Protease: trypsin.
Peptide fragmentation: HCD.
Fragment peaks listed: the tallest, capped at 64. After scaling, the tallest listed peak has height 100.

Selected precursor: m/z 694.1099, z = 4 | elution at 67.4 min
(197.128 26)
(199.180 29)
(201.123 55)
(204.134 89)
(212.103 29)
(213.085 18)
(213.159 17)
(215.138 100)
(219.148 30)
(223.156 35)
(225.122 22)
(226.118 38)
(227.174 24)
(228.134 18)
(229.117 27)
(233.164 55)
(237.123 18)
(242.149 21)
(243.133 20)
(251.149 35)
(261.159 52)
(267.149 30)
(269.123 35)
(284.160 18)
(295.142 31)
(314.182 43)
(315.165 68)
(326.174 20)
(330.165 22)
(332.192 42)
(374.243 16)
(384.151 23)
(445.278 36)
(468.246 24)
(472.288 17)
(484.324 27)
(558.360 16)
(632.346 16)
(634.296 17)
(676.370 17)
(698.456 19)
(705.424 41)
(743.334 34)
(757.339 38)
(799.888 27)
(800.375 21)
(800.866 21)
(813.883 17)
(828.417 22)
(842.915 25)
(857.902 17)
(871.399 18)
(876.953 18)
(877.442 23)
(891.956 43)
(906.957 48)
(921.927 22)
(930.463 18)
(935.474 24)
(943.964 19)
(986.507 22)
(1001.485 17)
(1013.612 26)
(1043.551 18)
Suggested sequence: none found